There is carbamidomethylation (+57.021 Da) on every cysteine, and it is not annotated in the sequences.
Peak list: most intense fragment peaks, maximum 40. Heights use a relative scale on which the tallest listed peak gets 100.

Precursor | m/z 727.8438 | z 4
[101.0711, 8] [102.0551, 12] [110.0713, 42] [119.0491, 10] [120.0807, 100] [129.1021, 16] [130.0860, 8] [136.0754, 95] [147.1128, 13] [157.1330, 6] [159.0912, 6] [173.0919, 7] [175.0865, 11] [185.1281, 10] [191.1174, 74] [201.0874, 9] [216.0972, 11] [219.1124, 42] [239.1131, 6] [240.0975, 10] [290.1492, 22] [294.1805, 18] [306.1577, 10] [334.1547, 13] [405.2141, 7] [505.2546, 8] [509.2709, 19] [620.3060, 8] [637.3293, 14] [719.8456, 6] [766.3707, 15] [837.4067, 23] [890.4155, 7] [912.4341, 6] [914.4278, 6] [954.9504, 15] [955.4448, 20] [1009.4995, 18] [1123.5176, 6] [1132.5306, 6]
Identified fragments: imm. F = 120.0807; imm. Y = 136.0754; a2 = 191.1174; b2 = 219.1124; imm. H = 110.0713; y7 = 837.4067; b3 = 290.1492; b17^2+ isotope = 955.4448; y4 = 509.2709; y2 = 294.1805; y1-H2O = 129.1021; y6 = 766.3707; b17^2+ = 954.9504; y5 = 637.3293; y1 = 147.1128; imm. E = 102.0551; internal-QS = 216.0972; internal-PAH = 306.1577; internal-AL = 185.1281; internal-AE = 201.0874; imm. Q = 101.0711; y5-NH3 = 620.3060; y1-NH3 = 130.0860; b16^2+ = 890.4155; internal-AE-CO = 173.0919; y3-NH3 = 405.2141; internal-TH = 239.1131; b10 = 1132.5306; internal-AL-CO = 157.1330
What it could be:
#1 AFALVTHDYNPAHLDNEYAEQSQFK (90%)
Modified residues: none
Precursor error: -0.1 ppm
Precursor neutral mass: 2907.346 Da
Residues whose order the peaks leave open: A1-F2, L4-N10, P11-N16, S22-Q23

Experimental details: Digestion: trypsin. Acquisition: HCD on Q Exactive.